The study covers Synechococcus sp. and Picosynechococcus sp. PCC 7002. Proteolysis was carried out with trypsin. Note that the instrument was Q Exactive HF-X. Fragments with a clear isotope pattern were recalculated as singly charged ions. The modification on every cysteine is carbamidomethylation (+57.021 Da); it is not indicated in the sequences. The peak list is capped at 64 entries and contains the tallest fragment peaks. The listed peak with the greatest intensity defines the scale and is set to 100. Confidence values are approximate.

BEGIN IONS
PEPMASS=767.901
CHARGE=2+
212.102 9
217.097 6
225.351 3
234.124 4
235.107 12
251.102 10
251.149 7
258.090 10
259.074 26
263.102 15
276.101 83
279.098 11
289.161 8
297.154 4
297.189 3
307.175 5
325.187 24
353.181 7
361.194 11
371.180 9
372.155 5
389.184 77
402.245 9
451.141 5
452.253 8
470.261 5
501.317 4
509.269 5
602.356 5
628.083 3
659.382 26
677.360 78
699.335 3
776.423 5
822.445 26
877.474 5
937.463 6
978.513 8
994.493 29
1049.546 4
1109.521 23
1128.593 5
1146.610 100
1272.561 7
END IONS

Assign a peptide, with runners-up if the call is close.
M[Oxidation]QIPATTVPAFSAGK, probability 0.99

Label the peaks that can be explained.
509.269 y5 | 677.360 y7 | 776.423 y8 | 877.474 y9 | 978.513 y10 | 1049.546 y11 | 1146.610 y12 | 276.101 b2 | 389.184 b3 | 1128.593 y12-H2O | 212.102 b2-CH4SO | 258.090 b2-H2O | 259.074 b2-NH3 | 325.187 b3-CH4SO | 371.180 b3-H2O | 372.155 b3-NH3 | 937.463 b9-H2O | 361.194 a3 | 217.097 FS-H2O internal | 235.107 FS internal | 470.261 PATTV internal

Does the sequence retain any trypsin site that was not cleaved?
No missed sites.

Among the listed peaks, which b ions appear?
b2 and b3.

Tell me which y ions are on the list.
y5, y7, y8, y9, y10, y11 and y12.

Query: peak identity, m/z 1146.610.
m/z: 1146.610 | Ion: y12 | Description: the last 12 residues (PATTVPAFSAGK), charge 1+